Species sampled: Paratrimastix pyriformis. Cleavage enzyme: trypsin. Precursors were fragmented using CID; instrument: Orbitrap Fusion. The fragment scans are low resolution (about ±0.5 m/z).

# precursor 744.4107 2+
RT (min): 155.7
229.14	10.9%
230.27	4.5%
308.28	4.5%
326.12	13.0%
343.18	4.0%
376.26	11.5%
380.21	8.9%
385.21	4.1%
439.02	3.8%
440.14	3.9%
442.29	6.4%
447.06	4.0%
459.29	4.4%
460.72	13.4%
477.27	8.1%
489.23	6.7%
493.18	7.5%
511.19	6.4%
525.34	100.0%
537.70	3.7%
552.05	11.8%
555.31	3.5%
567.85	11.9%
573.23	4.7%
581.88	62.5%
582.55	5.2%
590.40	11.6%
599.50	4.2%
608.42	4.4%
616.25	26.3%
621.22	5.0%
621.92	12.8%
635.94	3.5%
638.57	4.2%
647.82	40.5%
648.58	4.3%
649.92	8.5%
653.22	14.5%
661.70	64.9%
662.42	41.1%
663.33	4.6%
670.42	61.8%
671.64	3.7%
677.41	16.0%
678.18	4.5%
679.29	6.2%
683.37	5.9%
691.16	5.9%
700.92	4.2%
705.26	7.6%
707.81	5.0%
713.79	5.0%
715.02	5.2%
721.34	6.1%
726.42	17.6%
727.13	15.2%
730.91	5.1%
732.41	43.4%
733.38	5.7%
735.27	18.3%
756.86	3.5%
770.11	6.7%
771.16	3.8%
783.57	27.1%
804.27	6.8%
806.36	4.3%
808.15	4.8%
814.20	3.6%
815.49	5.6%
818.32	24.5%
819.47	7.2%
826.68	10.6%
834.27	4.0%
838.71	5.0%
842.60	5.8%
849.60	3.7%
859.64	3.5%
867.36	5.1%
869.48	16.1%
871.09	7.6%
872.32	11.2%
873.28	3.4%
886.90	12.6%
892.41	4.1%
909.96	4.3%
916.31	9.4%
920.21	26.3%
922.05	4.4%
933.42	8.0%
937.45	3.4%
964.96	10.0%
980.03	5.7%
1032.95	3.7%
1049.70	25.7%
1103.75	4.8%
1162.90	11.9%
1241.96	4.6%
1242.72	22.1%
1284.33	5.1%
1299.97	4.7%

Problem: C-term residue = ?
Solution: F (phenylalanine).

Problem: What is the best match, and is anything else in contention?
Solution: [+229.1629]-LVIDLHELC[+57.0215]F, 0.99

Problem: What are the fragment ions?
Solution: 525.34: b_7^2+ | 661.70: b_9^2+ | 581.88: b_8^2+ | 670.42: b_4 | 783.57: b_5 | 1049.70: b_7 | 818.32: y_6 | 735.27: parent-18^2+ | 326.12: y_2 | 1162.90: b_8 | 933.42: y_7 | 705.26: y_5 | 819.47: y_6 isotope | 442.29: b_2 | 343.18: b_1 | 555.31: b_3

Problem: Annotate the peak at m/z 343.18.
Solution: m/z 343.18 corresponds to b_1, i.e. the first residue (L), charge 1+.

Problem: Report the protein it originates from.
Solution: Uncharacterized protein (PAPYR_3386, A0ABQ8UPI9), residues 40 to 49.

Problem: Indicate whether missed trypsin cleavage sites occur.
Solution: None.